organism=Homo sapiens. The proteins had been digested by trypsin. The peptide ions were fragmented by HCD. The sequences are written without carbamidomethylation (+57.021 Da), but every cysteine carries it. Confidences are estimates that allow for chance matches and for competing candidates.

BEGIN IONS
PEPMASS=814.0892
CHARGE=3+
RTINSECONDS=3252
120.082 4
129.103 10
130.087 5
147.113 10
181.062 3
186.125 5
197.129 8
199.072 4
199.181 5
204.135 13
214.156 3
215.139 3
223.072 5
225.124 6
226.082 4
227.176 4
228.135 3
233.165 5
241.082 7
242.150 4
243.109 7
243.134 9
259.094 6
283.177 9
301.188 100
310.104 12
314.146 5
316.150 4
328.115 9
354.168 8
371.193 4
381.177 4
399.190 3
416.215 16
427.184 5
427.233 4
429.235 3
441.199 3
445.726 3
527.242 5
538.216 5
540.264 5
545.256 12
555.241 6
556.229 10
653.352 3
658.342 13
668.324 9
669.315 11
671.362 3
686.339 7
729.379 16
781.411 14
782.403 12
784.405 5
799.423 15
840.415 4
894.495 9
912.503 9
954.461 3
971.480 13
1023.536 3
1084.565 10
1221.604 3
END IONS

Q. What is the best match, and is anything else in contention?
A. QLESDLLIEESVLNQAIEDPGK
Confidence: 0.99

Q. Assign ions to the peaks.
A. 301.188 = y3, 729.379 = y7, 416.215 = y4, 799.423 = b7, 781.411 = b7-H2O, 971.480 = y9, 204.135 = y2, 658.342 = y6, 782.403 = b7-NH3, 545.256 = y5, 669.315 = b6-NH3, 147.113 = y1, 1084.565 = y10, 556.229 = b5-NH3, 129.103 = y1-H2O, 283.177 = y3-H2O, 243.134 = LE internal, 894.495 = b8-H2O, 912.503 = b8, 668.324 = b6-H2O, 354.168 = b3-NH3, 686.339 = b6, 241.082 = EE-H2O internal, 243.109 = NQ internal, 225.124 = b2-NH3, 259.094 = EE internal, 555.241 = b5-H2O, 186.125 = y2-H2O, 314.146 = NQA internal, 130.087 = y1-NH3, 527.242 = y5-H2O, 199.181 = LL-CO internal, 427.233 = LNQA internal, 242.150 = b2, 227.176 = LL internal, 316.150 = SDL internal, 840.415 = y8-NH3, 371.193 = b3, 1023.536 = b9-H2O, 429.235 = SDLL internal, 214.156 = a2, 399.190 = y4-NH3, 215.139 = LE-CO internal, 954.461 = y9-NH3, 441.199 = b4-NH3, 228.135 = LN internal

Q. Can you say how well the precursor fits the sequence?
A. That is an error of +3.2 ppm, since the calculated m/z is 814.0866.